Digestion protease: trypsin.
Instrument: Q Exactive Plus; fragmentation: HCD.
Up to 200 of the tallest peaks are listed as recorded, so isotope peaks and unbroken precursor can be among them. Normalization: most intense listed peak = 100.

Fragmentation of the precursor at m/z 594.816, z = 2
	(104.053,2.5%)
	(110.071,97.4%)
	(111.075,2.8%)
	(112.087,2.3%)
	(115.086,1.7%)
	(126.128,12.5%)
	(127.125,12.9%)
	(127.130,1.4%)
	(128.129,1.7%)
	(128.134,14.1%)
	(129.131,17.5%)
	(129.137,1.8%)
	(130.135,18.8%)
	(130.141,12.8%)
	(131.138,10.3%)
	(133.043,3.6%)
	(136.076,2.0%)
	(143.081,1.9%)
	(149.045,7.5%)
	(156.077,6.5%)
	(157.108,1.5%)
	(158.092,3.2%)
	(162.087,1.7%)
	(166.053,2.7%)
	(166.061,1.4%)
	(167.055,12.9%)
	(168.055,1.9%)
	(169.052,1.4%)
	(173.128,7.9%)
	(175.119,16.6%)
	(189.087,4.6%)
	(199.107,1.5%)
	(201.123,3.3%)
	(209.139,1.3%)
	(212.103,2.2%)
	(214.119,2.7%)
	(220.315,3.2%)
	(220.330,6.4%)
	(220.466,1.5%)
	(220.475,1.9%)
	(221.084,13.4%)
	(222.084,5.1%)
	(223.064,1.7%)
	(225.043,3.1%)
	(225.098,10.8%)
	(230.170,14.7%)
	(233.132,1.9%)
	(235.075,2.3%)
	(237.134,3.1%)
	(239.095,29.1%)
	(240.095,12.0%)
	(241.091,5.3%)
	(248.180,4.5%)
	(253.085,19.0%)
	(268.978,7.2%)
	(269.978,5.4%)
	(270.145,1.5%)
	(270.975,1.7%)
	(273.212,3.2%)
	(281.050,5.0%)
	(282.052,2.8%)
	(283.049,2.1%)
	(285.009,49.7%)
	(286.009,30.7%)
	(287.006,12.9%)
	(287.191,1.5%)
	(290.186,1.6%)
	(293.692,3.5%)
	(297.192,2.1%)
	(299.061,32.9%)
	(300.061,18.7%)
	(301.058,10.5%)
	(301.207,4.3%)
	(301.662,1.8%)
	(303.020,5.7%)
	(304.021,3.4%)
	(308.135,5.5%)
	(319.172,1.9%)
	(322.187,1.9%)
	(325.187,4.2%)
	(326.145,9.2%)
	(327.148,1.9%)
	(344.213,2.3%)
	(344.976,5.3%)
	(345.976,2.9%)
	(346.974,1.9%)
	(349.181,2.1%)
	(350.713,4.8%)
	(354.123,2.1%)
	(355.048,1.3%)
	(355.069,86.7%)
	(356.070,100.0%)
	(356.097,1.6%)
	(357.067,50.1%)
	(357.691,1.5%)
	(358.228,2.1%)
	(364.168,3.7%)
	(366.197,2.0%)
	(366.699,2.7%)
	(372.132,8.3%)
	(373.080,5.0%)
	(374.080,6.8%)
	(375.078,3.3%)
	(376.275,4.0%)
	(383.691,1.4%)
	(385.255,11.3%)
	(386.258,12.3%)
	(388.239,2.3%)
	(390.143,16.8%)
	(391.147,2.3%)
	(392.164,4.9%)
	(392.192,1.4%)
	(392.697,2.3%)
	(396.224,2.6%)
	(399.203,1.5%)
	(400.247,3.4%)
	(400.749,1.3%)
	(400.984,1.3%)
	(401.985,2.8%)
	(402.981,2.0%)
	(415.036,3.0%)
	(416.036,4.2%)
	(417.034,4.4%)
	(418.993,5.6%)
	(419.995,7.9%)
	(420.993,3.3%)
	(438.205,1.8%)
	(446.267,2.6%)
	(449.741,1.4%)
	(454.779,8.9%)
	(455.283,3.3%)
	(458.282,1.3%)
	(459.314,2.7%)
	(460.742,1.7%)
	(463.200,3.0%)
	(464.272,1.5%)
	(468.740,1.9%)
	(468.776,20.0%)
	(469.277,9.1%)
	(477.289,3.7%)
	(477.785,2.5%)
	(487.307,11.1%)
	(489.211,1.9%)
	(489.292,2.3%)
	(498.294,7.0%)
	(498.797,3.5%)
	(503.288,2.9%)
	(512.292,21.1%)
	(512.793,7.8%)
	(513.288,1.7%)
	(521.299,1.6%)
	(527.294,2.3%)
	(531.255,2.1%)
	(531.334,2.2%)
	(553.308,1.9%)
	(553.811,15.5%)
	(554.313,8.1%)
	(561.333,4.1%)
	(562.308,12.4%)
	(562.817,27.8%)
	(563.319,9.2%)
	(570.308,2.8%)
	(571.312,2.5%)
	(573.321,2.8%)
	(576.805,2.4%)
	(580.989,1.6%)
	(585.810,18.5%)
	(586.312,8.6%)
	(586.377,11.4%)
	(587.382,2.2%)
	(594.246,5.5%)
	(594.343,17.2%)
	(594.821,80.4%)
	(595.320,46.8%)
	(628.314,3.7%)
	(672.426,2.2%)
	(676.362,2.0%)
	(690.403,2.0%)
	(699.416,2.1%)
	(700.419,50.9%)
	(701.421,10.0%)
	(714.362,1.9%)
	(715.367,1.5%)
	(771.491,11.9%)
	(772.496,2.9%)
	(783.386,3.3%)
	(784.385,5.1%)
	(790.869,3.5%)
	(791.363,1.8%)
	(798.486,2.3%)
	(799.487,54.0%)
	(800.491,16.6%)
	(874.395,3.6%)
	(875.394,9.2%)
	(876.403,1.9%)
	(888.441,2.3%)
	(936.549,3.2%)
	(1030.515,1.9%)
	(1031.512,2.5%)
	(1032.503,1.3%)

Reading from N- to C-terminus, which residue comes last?
Methionine, i.e. M.

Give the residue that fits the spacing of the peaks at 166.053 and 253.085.
The difference is 87.032, which corresponds to serine (S), residue mass 87.032.

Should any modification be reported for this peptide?
Yes - a TMT 6/10/11-plex tag on the N-terminus and oxidation on M9.

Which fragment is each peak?
mz,ion
166.05,y1
253.09,y2
390.14,y3
489.21,y4
287.19,b1
388.24,b2
487.31,b3
586.38,b4
700.42,b5
799.49,b6
936.55,b7
468.78,b7++
512.29,b8++
189.09,y2-CH4SO
235.08,y2-H2O
326.15,y3-CH4SO
372.13,y3-H2O
783.39,y7-H2O
392.19,y7-H2O++
503.29,b8-H2O++
459.31,a3
672.43,a5
771.49,a6
562.82,precursor-CH4SO++
585.81,precursor-H2O++
104.05,imm(M)
110.07,imm(H)
230.17,cleaved tag
126.13,reporter
127.13,reporter
127.13,reporter
128.13,reporter
128.13,reporter
129.13,reporter
129.14,reporter
130.14,reporter
130.14,reporter
131.14,reporter
111.08,imm(H) 13C
327.15,y3-CH4SO 13C
391.15,y3 13C
469.28,b7++ 13C
512.79,b8++ 13C
563.32,precursor-CH4SO++ 13C
586.31,precursor-H2O++ 13C
587.38,b4 13C
701.42,b5 13C
772.50,a6 13C
800.49,b6 13C

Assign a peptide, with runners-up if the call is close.
1) [TMT6plex]-GTVVNVHSM[Oxidation] (98%)